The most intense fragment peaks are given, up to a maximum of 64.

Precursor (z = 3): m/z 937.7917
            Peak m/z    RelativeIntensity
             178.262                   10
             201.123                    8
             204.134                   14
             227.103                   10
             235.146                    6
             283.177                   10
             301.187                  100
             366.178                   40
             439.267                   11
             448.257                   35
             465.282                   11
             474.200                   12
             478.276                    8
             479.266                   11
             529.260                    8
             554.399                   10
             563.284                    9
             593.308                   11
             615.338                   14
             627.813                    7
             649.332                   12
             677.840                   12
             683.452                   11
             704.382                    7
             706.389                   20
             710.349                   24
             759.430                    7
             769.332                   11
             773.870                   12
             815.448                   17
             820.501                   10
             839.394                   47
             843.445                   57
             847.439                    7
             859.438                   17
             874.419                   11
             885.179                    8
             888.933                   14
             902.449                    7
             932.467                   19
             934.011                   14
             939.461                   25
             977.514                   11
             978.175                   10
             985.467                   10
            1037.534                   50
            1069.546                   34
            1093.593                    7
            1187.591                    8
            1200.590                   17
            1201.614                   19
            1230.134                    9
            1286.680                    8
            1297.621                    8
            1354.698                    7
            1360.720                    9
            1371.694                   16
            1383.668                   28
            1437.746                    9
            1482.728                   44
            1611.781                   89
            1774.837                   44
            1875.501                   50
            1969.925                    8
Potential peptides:
* VEHINLHPELDGQEYVVEFDFPGK	0.99
Modifications: none
Calculated monoisotopic mass: 2810.3552 Da
Precursor error: -0.7 ppm
Matched intensity: 60%
Cleavages seen: 17 of 23
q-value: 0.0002
Protein match: DNA topoisomerase 1 (Top1, Q04750)
Residues: 511-534
Order taken from the database: V1-H3, P8-E9, L10-D11, G23-K24
Labelled peaks: 201.123 a(2)+, 204.134 y(2)+, 227.103 int. PE, 283.177 y(3)-H2O+, 301.187 y(3)+, 366.178 b(3)+, 448.257 y(4)+, 478.276 int. HINL, 479.266 b(4)+, 563.284 y(5)+, 593.308 b(5)+, 649.332 b(11)++, 677.840 b(12)++, 706.389 b(6)+, 710.349 y(6)+, 815.448 a(7)+, 839.394 y(7)+, 843.445 b(7)+, 1037.534 y(9)+, 1069.546 b(9)+, 1200.590 y(10)+, 1482.728 b(13)+, 1611.781 b(14)+, 1774.837 b(15)+

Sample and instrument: Species sampled: Mus musculus. Conditions of this sample: strain: EGFP-SSC cell line; material: spermatogonial stem cell lysate; treatment: H3K9me2 peptide bait; time: 48 h differentiation co-culture; extract: biotin-streptavidin peptide pull-down, on-bead digest. Protease: trypsin. Tandem mass spectra were obtained on Orbitrap Fusion Lumos. Peaks come from MaxQuant's processed lists, in which most multiply charged fragments are given as 1+.